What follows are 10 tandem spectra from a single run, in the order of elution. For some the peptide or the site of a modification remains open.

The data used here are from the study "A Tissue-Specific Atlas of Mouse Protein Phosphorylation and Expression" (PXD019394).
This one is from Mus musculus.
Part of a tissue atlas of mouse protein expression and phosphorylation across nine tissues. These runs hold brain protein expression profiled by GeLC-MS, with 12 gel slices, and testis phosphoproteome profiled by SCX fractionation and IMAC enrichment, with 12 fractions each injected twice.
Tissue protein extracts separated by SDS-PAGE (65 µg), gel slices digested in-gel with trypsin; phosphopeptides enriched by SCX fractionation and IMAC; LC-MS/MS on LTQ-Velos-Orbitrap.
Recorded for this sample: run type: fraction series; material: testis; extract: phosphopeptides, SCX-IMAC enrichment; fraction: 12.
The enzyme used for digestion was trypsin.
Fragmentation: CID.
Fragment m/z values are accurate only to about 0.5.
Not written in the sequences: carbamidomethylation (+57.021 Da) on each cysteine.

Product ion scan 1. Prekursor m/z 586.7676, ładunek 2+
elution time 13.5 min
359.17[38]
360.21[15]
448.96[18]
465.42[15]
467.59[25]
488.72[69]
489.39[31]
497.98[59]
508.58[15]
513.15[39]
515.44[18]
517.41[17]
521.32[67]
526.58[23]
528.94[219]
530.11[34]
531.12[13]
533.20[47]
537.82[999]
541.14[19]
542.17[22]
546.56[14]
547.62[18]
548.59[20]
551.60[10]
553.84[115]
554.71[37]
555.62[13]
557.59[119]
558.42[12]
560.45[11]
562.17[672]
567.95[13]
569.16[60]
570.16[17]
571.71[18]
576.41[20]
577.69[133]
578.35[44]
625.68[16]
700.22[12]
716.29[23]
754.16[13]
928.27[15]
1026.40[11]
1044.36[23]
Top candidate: KSGSISSS[+79.9663]PSR
Assignment confidence: 65%
Next best: KSGSIS[+79.9663]SSPSR (20%); KSGSISS[+79.9663]SPSR (10%)
Positional isomers that this scan does not fully resolve.
Ion assignments for the leading candidate: 537.82: prec-H3PO4++, 577.69: prec-H2O++, 359.17: y3, 1044.36: y10, 716.29: b8-H3PO4, 542.17: b6-H2O

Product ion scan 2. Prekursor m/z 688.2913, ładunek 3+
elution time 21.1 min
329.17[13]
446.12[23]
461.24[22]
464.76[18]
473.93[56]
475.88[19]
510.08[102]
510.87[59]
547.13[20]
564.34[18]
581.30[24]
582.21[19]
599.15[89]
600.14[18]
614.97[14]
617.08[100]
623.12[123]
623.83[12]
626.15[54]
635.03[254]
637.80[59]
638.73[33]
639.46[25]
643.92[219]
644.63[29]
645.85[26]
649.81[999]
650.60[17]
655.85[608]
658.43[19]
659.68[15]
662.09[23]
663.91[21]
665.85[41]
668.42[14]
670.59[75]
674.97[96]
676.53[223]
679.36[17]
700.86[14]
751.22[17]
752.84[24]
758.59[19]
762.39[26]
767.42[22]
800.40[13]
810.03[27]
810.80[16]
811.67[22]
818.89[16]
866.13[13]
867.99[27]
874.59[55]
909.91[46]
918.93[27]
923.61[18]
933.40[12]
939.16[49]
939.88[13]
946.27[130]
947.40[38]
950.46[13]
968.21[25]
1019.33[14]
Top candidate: KAENSS[+79.9663]PRS[+79.9663]PSSQTPSSR
Assignment confidence: 70%
Next best: KAENS[+79.9663]S[+79.9663]PRSPSSQTPSSR (15%); KAENS[+79.9663]SPRS[+79.9663]PSSQTPSSR (10%)
Positional isomers that this scan does not fully resolve.
Ion assignments for the leading candidate: 655.85: prec-H3PO4+++, 635.03: y12-H3PO4++ or y11++, 946.27: y9, 510.08: b9-H3PO4++, 674.97: y12-H2O++, 947.40: y9 13C, 918.93: y17-H3PO4++, 867.99: y15++, 762.39: y7, 446.12: y4, 767.42: y13++

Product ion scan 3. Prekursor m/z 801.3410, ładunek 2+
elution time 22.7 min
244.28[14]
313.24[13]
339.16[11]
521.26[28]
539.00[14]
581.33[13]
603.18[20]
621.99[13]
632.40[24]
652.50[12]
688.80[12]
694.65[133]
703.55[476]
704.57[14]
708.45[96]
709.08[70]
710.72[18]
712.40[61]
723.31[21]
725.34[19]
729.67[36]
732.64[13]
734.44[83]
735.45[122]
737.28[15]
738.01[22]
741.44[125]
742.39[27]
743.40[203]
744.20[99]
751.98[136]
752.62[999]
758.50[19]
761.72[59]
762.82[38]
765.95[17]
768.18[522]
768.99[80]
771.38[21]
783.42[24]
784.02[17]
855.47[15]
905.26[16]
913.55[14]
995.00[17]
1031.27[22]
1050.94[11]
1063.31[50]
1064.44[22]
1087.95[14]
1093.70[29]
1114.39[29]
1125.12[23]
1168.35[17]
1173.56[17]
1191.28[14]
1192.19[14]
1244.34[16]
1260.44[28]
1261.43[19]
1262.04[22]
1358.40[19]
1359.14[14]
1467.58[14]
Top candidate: RSS[+79.9663]PGNLRDQS[+79.9663]PK
Assignment confidence: 60%
Next best: RS[+79.9663]SPGNLRDQS[+79.9663]PK (40%)
Positional isomers that this scan does not fully resolve.
Ion assignments for the leading candidate: 752.62: prec-H3PO4++, 694.65: b7-H3PO4, 712.40: y6-H3PO4, 1063.31: b9, 521.26: y4-H2O, 1064.44: b9 13C, 723.31: y12++, 581.33: b6-H3PO4

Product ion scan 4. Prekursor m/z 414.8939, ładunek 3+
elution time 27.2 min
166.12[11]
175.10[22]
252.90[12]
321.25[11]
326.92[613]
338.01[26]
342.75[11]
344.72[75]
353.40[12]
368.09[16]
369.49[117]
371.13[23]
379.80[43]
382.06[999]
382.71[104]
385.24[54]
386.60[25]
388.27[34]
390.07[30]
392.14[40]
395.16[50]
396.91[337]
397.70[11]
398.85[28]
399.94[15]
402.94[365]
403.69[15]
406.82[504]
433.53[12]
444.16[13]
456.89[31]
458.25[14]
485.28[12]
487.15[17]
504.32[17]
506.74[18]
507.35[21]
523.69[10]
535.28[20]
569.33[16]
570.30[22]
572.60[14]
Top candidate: ATGDPTLLELGR
Assignment confidence: 90%
Mods: none
Ion assignments: 385.24: b8++, 175.10: y1, 570.30: y5-NH3, 507.35: y9++

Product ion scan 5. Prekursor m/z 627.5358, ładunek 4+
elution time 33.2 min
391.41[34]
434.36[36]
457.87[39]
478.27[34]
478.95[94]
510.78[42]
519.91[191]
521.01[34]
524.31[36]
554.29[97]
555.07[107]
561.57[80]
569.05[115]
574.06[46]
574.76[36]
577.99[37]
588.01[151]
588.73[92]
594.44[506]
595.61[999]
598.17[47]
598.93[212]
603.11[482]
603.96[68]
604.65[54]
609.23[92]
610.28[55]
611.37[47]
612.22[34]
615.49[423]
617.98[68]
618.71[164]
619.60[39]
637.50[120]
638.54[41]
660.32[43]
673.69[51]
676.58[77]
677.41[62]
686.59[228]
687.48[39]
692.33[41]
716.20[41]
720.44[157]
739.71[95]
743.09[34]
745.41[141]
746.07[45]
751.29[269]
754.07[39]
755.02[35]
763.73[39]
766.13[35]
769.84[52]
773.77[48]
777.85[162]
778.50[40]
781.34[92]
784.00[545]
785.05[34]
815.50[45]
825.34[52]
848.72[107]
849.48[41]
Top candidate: S[+79.9663]ADSELKHSTPSPTKYSLS[+79.9663]PSK
Assignment confidence: 15%
Next best: SADSELKHST[+79.9663]PSPTKYSLS[+79.9663]PSK (10%); S[+79.9663]ADSELKHSTPS[+79.9663]PTKYSLSPSK (10%); SADSELKHST[+79.9663]PS[+79.9663]PTKYSLSPSK (10%); something unlisted (55%)
Positional isomers that this scan does not fully resolve.
Ion assignments for the leading candidate: 594.44: y10++, 603.11: prec-H3PO4++++, 686.59: y12++, 519.91: b10-H3PO4++, 660.32: b13-H3PO4++

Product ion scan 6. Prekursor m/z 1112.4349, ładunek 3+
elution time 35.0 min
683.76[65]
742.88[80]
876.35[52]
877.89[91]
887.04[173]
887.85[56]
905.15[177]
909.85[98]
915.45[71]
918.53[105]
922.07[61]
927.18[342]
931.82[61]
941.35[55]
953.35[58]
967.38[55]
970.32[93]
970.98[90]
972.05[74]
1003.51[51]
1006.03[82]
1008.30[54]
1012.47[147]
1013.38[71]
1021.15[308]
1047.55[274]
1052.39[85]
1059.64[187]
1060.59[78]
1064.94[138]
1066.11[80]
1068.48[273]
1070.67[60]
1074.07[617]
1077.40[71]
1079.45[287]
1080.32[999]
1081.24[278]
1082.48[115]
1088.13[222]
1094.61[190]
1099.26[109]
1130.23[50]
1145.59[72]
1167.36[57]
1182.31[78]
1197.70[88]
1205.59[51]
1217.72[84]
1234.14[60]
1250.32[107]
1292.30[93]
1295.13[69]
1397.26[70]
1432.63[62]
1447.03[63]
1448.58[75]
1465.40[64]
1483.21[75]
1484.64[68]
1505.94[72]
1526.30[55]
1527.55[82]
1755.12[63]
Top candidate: HKSGS[+79.9663]MEEDVDTSPGGDYYTSPNS[+79.9663]PTSSSR
Assignment confidence: 20%
Next best: HKS[+79.9663]GSMEEDVDTSPGGDYYTSPNS[+79.9663]PTSSSR (20%); HKSGS[+79.9663]MEEDVDTSPGGDYYTSPNSPTSSS[+79.9663]R (5%); HKS[+79.9663]GSMEEDVDTSPGGDYYTSPNSPTSSS[+79.9663]R (5%); something unlisted (50%)
Positional isomers that this scan does not fully resolve.
Ion assignments for the leading candidate: 927.18: y17++, 1021.15: y19++, 1068.48: b19++, 1059.64: b19-H2O++ or b19-NH3++, 905.15: b17++, 1012.47: y9 or y19-NH3++, 1099.26: y10, 1250.32: y23++, 970.32: y18++, 877.89: y17-H3PO4++, 1182.31: y11-H2O, 915.45: y8, 1465.40: b13-H2O

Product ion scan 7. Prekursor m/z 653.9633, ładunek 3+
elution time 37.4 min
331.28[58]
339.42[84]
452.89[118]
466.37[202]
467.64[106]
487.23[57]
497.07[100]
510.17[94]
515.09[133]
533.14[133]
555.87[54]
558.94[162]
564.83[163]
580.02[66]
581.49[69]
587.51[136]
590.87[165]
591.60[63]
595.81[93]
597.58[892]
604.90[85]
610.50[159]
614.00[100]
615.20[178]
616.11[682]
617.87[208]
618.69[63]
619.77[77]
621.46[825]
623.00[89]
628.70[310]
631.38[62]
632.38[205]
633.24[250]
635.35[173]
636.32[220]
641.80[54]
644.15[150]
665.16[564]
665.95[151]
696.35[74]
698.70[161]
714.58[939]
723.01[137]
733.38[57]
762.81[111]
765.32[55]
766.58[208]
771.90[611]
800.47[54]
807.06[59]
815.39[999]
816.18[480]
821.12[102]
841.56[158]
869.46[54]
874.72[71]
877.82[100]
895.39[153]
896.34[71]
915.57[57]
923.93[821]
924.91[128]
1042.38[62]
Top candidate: IGCSDVPDLVRDS[+79.9663]PHGR
Assignment confidence: 99%
Mods: phosphorylation on S13
Ion assignments: 815.39: y14++, 714.58: y12++, 597.58: y15+++, 621.46: prec-H3PO4+++, 923.93: y16++, 616.11: y11-H3PO4++ or y10++, 771.90: y13++, 665.16: y11++, 633.24: y5, 766.58: y14-H3PO4++, 632.38: b6, 466.37: y4, 558.94: y9++, 895.39: y15++, 723.01: y13-H3PO4++, 533.14: b5, 452.89: y7++, 331.28: b3

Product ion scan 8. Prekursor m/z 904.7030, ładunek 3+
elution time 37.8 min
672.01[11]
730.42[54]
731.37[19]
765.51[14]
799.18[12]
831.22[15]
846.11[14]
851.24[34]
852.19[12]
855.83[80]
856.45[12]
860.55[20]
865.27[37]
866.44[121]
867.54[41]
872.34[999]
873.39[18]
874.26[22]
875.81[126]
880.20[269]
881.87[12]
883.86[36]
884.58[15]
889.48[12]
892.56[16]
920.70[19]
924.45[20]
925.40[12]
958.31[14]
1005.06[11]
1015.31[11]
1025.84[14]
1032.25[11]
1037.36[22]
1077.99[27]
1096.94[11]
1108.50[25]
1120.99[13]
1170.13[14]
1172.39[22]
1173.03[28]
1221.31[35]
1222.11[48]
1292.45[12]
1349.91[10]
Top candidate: NRPGYVS[+79.9663]EEEEDDEDYEMAVKK
Assignment confidence: 75%
Next best: NRPGY[+79.9663]VSEEEEDDEDYEMAVKK (10%); something unlisted (15%)
Positional isomers that this scan does not fully resolve.
Ion assignments for the leading candidate: 872.34: prec-H3PO4+++, 1172.39: y20-H3PO4++, 874.26: b15-H3PO4++

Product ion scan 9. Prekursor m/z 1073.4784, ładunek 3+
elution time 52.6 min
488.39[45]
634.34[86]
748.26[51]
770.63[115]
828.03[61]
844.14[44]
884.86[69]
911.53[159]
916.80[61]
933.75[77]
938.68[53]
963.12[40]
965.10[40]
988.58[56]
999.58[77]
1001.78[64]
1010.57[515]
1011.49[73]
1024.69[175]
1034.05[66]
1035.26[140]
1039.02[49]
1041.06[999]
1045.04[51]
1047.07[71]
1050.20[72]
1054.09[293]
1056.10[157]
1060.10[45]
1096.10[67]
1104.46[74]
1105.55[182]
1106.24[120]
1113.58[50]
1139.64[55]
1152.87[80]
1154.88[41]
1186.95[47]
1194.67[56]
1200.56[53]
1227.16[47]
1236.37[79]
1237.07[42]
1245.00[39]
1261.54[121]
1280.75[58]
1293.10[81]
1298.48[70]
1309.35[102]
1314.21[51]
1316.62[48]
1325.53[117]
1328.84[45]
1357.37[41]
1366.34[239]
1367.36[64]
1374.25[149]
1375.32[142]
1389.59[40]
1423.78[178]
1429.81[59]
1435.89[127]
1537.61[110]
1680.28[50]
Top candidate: TKLEPEPHFDDMVTCS[+79.9663]QIVYNFNPEK
Assignment confidence: 75%
Next best: TKLEPEPHFDDMVT[+79.9663]CSQIVYNFNPEK (25%)
Positional isomers that this scan does not fully resolve.
Ion assignments for the leading candidate: 1041.06: prec-H3PO4+++, 1010.57: y8, 911.53: y7, 1056.10: b18-H3PO4++, 1374.25: y22++, 1325.53: y21++ or y22-H3PO4++, 770.63: b13++, 634.34: y5, 1293.10: b21++, 1236.37: b20++, 999.58: b17-H3PO4++, 1011.49: y8 13C, 1194.67: b10, 748.26: y6, 1186.95: b20-H3PO4++, 1389.59: y23-H3PO4++

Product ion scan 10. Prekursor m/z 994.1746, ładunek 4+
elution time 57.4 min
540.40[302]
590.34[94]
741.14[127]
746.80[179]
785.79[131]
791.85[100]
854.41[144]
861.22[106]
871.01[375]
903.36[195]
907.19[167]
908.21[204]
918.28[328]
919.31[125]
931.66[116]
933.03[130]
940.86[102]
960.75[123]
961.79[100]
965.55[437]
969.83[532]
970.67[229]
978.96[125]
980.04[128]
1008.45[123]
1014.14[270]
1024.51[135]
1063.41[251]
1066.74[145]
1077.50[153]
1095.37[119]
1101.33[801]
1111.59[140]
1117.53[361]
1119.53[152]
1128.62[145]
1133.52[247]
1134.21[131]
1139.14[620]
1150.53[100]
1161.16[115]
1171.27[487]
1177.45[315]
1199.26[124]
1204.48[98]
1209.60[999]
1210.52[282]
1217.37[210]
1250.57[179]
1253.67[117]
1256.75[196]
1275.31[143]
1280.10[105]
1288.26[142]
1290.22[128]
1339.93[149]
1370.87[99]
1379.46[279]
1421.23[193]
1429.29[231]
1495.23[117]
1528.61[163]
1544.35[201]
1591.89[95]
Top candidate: FTVDLDS[+79.9663]DEDFSGLDEKDEDEDFLPLDAT[+79.9663]PPKAK
Assignment confidence: 55%
Next best: FT[+79.9663]VDLDSDEDFSGLDEKDEDEDFLPLDAT[+79.9663]PPKAK (30%); something unlisted (15%)
Positional isomers that this scan does not fully resolve.
Ion assignments for the leading candidate: 1209.60: y31+++, 969.83: prec-H3PO4++++, 1171.27: y30+++, 871.01: y23+++, 1117.53: y10, 540.40: y5, 1379.46: y24++, 1429.29: b24++, 1217.37: b10, 1256.75: y23-H3PO4++, 746.80: y13++ or y19+++, 1095.37: y28+++, 1591.89: b27++